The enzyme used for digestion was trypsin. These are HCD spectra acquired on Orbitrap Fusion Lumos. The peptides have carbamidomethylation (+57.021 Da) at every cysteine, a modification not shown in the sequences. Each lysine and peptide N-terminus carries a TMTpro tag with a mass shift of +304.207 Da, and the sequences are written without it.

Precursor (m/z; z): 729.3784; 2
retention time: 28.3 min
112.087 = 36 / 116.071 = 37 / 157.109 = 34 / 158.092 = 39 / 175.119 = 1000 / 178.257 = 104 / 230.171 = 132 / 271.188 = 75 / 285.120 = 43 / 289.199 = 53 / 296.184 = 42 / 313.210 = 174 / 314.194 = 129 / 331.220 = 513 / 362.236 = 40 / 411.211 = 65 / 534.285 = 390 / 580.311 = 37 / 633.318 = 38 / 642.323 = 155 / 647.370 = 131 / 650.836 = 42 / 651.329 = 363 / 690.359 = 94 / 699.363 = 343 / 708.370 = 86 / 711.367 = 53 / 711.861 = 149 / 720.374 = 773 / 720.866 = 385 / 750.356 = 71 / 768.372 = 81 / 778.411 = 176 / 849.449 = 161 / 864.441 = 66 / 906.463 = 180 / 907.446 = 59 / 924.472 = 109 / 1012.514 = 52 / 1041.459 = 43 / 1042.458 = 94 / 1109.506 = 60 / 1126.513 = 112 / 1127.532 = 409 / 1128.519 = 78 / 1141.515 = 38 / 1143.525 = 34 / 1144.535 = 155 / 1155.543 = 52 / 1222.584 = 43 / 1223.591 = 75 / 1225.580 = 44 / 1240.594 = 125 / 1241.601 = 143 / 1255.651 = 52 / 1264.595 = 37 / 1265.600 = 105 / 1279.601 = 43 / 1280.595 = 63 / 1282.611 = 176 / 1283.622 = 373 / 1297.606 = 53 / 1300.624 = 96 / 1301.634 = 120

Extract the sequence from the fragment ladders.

Precursor (2+) at m/z 729.3784: neutral mass 1456.742 Da.

Take water plus a proton (19.018) as the start and read the y series from the C-terminus:
y1 175.119: +156.101 = R
y2 331.220: +156.101 = R
y 924.472: +593.252 = a stretch that the mass alone does not identify
The last y ion falls 533.28 short of MH+, which corresponds to a gap that fits D + N, after taking off the terminal +304.21 (order open)

Series: b; read from: N-terminus; start: a proton (1.007):
b1 362.236: +361.229 = G with the terminal +304.21
b3 534.285: +172.049 = a gap that fits D + G (order open)
b4 647.370: +113.085 = L/I
b5 778.411: +131.041 = M
b6 849.449: +71.038 = A
b7 1012.514: +163.065 = Y
b8 1127.532: +115.018 = D
Taking water and the last b ion from MH+ leaves 312.21 = a mass that would fit R + R

That gives G[gap 172.049]LMAYDRR; these steps do not settle the rest. Each L may be isoleucine.

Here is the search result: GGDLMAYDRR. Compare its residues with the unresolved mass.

172.049 Da is GD, whose residues add up to 172.048.
Calculated mass 1456.742 Da; observed 1456.742 Da.

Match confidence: 99%
Fragment matches:
mz,ion
175.119,y(1)
331.220,y(2)
924.472,y(7)
362.236,b(1)
534.285,b(3)
647.370,b(4)
778.411,b(5)
849.449,b(6)
1012.514,b(7)
1127.532,b(8)
642.323,b(9)(2+)
157.109,y(1)-H2O
158.092,y(1)-NH3
313.210,y(2)-H2O
314.194,y(2)-NH3
906.463,y(7)-H2O
907.446,y(7)-NH3
633.318,b(9)-H2O(2+)
720.374,precursor-H2O(2+)
720.866,precursor-NH3(2+)
112.087,imm. R-NH3